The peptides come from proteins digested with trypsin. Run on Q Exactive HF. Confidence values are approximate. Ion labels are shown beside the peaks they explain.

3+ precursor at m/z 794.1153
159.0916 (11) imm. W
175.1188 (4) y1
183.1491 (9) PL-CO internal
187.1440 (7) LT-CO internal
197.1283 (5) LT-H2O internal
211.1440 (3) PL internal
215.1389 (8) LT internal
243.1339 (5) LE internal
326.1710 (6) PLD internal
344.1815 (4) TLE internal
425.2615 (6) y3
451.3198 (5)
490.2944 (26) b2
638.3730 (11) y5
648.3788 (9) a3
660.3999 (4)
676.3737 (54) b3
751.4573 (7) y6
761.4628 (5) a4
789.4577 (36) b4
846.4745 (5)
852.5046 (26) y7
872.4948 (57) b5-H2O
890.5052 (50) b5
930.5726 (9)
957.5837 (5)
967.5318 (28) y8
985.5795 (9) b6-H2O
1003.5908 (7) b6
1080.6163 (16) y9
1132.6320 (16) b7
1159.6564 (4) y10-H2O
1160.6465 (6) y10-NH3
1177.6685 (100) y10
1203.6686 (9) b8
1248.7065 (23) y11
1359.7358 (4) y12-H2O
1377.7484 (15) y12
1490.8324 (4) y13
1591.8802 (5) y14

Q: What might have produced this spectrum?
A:
* [TMTpro]-GQWLTLEAPLDTINVHLR (prob. 99%)

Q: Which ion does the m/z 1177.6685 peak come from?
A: m/z 1177.6685: y10, the last 10 residues (PLDTINVHLR), charge 1+.

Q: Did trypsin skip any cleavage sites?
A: There are none.

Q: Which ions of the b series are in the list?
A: b2, b3, b4, b5, b6, b7 and b8.

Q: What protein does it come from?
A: Lysosomal alpha-glucosidase (Gaa, Q6P7A9), residues 803 to 820.